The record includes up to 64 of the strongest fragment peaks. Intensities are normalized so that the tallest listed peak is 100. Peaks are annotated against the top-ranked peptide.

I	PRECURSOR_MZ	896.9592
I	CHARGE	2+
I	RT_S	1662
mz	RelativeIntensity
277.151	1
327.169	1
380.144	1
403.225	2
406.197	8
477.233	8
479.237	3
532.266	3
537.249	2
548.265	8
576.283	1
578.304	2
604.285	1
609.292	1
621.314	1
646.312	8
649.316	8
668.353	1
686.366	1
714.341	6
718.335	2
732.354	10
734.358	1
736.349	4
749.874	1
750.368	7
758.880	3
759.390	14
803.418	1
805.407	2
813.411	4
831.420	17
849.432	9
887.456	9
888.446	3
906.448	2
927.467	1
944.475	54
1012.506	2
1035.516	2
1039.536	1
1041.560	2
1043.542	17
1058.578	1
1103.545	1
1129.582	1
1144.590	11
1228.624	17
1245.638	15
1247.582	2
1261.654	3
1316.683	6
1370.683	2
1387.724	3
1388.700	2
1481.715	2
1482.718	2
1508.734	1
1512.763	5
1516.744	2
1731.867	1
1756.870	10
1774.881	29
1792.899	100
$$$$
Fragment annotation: 1792.899 parent | 944.475 y8 | 1043.542 y9 | 1228.624 y11-NH3 | 831.420 b8-H2O | 1245.638 y11 | 759.390 y6 | 1144.590 y10 | 732.354 b7-H2O | 849.432 b8 | 887.456 y7 | 548.265 b5 | 477.233 b4 | 646.312 y5 | 649.316 b6 | 406.197 b3 | 750.368 b7 | 1316.683 y12 | 888.446 parent-NH3^2 | 758.880 y14^2 | 1387.724 y13 | 1261.654 b12 | 532.266 y4 | 403.225 y3 | 906.448 b9 | 1370.683 y13-NH3 | 1516.744 y14 | 927.467 y8-NH3 | 1129.582 b11-H2O | 749.874 y14-H2O^2 | 277.151 b2
Interpretation: YIEAATTVGQLNEVER (firm)
Precursor error: +2.0 ppm; Explained intensity: 78%; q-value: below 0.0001; Organism: Periconia digitata; Measured neutral mass: 1791.904 Da; Stretches of unproven order: Y1-I2, V14-R16

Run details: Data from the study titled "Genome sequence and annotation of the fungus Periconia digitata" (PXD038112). Sampled organism(s): Periconia digitata. Sample details: strain: Y3 (CNCM I-4278); material: mycelium. enzyme=trypsin. MS used: timsTOF Pro.